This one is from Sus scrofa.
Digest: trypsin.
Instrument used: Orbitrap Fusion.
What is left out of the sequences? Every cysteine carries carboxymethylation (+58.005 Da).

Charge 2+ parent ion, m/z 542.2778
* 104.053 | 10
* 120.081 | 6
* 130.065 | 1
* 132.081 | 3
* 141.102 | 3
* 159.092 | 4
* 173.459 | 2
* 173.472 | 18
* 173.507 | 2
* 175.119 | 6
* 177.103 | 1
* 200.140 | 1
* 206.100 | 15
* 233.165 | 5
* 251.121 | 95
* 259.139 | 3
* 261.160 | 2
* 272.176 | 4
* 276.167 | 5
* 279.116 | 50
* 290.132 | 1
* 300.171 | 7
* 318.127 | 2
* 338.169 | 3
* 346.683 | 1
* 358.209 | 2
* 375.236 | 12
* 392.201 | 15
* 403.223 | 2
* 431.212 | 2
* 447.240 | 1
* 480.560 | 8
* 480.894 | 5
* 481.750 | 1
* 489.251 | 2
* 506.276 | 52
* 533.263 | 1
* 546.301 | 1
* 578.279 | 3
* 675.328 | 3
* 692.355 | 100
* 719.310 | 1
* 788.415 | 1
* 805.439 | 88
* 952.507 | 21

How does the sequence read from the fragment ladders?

The neutral mass calculated from the precursor m/z 542.2778 and charge 2+ is 1082.541 Da.

y series from the C-terminal end, starting value H2O + H+ (19.018):
y1 175.119: +156.101 = R
y2 276.167: +101.048 = T
y3 375.236: +99.069 = V
y4 506.276: +131.040 = M
y5 692.355: +186.079 = W
y6 805.439: +113.084 = L/I
y7 952.507: +147.068 = F
Last y -> MH+ (whole peptide): 131.04 = M

b series | from N-terminus | start H+ (1.007):
b2 279.116: +278.109 = a gap (could be D + Y, or F + M, in either order)
b3 392.201: +113.085 = L/I
b4 578.279: +186.078 = W

The matching sequence is MFLWMVTR, which has a calculated mass of 1082.541 Da. Telling L from I takes more than these masses.

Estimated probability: 0.99
Ion assignments: 104.053 -> imm(M), 120.081 -> imm(F), 159.092 -> imm(W), 175.119 -> y1, 233.165 -> internal FL-28, 251.121 -> a2, 259.139 -> y2-17, 261.160 -> internal FL, 272.176 -> internal LW-28, 276.167 -> y2, 279.116 -> b2, 290.132 -> internal WM-28, 300.171 -> internal LW, 318.127 -> internal WM, 338.169 -> y5-17(2+), 346.683 -> y5(2+), 358.209 -> y3-17, 375.236 -> y3, 392.201 -> b3, 403.223 -> y6(2+), 431.212 -> internal LWM, 447.240 -> internal FLW, 489.251 -> y4-17, 506.276 -> y4, 578.279 -> b4, 675.328 -> y5-17, 692.355 -> y5, 788.415 -> y6-17, 805.439 -> y6, 952.507 -> y7